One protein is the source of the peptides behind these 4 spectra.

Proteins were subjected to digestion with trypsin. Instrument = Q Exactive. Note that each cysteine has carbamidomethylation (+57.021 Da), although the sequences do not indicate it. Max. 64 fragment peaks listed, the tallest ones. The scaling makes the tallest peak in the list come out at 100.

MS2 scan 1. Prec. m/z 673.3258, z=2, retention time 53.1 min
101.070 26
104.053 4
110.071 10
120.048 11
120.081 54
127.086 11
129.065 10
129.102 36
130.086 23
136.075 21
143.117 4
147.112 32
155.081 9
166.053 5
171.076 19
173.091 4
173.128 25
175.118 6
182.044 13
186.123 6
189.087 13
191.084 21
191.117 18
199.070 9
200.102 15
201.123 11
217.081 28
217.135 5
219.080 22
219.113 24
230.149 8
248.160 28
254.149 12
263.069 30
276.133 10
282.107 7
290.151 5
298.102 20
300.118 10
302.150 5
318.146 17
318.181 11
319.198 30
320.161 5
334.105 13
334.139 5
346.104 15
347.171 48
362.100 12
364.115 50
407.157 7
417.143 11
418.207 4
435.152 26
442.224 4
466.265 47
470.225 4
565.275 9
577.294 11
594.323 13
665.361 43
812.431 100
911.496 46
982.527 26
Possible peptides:
  TDM(+15.99)AVFAQFATK | 0.99
Peaks accounted for: [(147.112, "y1 +K"), (248.160, "y2 +T"), (319.198, "y3 +A"), (466.265, "y4 +F"), (594.323, "y5 +Q"), (665.361, "y6 +A"), (812.431, "y7 +F"), (911.496, "y8 +V"), (982.527, "y9 +A"), (217.081, "b2 +TD"), (364.115, "b3 +M(+15.99)"), (435.152, "b4 +A"), (129.102, "y1-H2O"), (130.086, "y1-NH3"), (230.149, "y2-H2O"), (577.294, "y5-NH3"), (199.070, "b2-H2O"), (300.118, "b3-CH4SO"), (346.104, "b3-H2O"), (417.143, "b4-H2O"), (470.225, "b5-CH4SO"), (189.087, "a2"), (407.157, "a4"), (155.081, "int(AT-H2O)"), (173.091, "int(AT)"), (191.084, "int(M(+15.99)A-CO)"), (191.117, "int(FA-CO)"), (200.102, "int(AQ)"), (219.080, "int(M(+15.99)A)"), (219.113, "int(FA)"), (263.069, "int(DM(+15.99))"), (276.133, "int(QF)"), (302.150, "int(FAT-H2O)"), (318.146, "int(M(+15.99)AV)"), (318.181, "int(AVF)"), (320.161, "int(FAT)"), (334.105, "int(DM(+15.99)A)"), (347.171, "int(FAQ)"), (418.207, "int(AQFA)"), (101.070, "immonium Q"), (104.053, "immonium M"), (120.081, "immonium F")]

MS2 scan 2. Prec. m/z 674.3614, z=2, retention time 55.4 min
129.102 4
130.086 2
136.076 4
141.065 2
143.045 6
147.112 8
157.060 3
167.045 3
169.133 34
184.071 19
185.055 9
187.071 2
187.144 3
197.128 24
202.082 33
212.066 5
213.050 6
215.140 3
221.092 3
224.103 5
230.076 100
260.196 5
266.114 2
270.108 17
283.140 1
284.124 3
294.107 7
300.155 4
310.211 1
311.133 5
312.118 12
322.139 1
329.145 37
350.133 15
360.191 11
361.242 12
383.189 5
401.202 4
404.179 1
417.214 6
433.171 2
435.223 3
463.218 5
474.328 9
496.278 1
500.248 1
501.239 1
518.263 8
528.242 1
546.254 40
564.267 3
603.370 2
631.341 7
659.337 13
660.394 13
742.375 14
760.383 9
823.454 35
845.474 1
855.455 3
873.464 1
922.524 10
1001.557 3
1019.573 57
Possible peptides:
  NDVPVYGEITLK | 0.99
Peaks accounted for: [(147.112, "y1 +K"), (260.196, "y2 +L"), (361.242, "y3 +T"), (474.328, "y4 +I"), (603.370, "y5 +E"), (660.394, "y6 +G"), (823.454, "y7 +Y"), (922.524, "y8 +V"), (1019.573, "y9 +P"), (230.076, "b2 +ND"), (329.145, "b3 +V"), (129.102, "y1-H2O"), (130.086, "y1-NH3"), (1001.557, "y9-H2O"), (212.066, "b2-H2O"), (213.050, "b2-NH3"), (311.133, "b3-H2O"), (312.118, "b3-NH3"), (202.082, "a2"), (169.133, "int(VP-CO)"), (187.071, "int(GE)"), (187.144, "int(IT-CO)"), (197.128, "int(VP)"), (215.140, "int(IT)"), (221.092, "int(YG)"), (300.155, "int(GEI)"), (350.133, "int(YGE)"), (360.191, "int(PVY)"), (401.202, "int(GEIT)"), (417.214, "int(PVYG)"), (463.218, "int(YGEI)"), (546.254, "int(PVYGE)"), (659.337, "int(PVYGEI)"), (136.076, "immonium Y")]

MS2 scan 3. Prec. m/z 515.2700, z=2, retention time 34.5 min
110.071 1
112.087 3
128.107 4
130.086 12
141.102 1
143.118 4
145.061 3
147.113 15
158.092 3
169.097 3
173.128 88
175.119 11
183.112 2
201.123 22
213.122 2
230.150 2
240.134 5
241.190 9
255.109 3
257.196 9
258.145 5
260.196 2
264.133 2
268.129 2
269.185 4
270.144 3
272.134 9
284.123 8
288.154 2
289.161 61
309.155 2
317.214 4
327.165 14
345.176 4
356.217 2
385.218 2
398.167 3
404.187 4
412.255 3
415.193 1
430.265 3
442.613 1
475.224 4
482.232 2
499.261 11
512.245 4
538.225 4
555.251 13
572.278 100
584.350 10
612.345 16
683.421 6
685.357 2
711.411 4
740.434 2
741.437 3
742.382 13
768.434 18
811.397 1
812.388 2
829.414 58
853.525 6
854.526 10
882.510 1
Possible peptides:
  SLSGLPADNR | 0.99
Peaks accounted for: [(175.119, "y1 +R"), (289.161, "y2 +N"), (404.187, "y3 +D"), (475.224, "y4 +A"), (572.278, "y5 +P"), (685.357, "y6 +L"), (742.382, "y7 +G"), (829.414, "y8 +S"), (201.123, "b2 +SL"), (288.154, "b3 +S"), (345.176, "b4 +G"), (158.092, "y1-NH3"), (272.134, "y2-NH3"), (555.251, "y5-NH3"), (811.397, "y8-H2O"), (812.388, "y8-NH3"), (183.112, "b2-H2O"), (270.144, "b3-H2O"), (327.165, "b4-H2O"), (173.128, "a2"), (141.102, "int(PA-CO)"), (145.061, "int(SG)"), (169.097, "int(PA)"), (240.134, "int(LSG-H2O)"), (258.145, "int(LSG)"), (284.123, "int(PAD)"), (398.167, "int(PADN)"), (112.087, "immonium R-NH3")]
Probable second peptide in the scan: RVENLVGIK, charge 2, m/z 514.32; its peaks: y1 147.113, y2 260.196, b3 385.218, b4 499.261, b5 612.345, b6 711.411, b7 768.434

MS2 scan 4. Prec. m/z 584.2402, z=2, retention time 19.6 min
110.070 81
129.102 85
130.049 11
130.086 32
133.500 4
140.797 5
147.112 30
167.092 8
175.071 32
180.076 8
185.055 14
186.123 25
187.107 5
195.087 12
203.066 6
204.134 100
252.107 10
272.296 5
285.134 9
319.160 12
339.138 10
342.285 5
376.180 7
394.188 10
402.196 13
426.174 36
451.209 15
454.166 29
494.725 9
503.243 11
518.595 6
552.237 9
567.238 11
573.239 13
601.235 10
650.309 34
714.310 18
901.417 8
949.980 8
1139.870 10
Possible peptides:
  DSGGHFTM(+15.99)DGK | 0.99
Peaks accounted for: [(147.112, "y1 +K"), (204.134, "y2 +G"), (319.160, "y3 +D"), (567.238, "y5 +TM(+15.99)"), (714.310, "y6 +F"), (203.066, "b2 +DS"), (454.166, "b5 +GGH"), (601.235, "b6 +F"), (129.102, "y1-H2O"), (130.086, "y1-NH3"), (186.123, "y2-H2O"), (187.107, "y2-NH3"), (402.196, "y4-CH4SO"), (503.243, "y5-CH4SO"), (650.309, "y6-CH4SO"), (901.417, "y9-CH4SO"), (185.055, "b2-H2O"), (175.071, "a2"), (426.174, "a5"), (573.239, "a6"), (552.237, "precursor-CH4SO(2+)"), (167.092, "int(GH-CO)"), (195.087, "int(GH)"), (252.107, "int(GGH)"), (285.134, "int(HF)"), (339.138, "int(SGGH)"), (110.070, "immonium H")]

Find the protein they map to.
Major surface protein (HMPREF9195_00983, A0AA87NTL4, Treponema medium).

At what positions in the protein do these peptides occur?
NDVPVYGEITLK (79-90), DSGGHFTMDGK (101-111), SLSGLPADNR (362-371), TDMAVFAQFATK (372-383).

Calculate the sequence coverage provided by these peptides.
45 of 508 residues, which is 9%.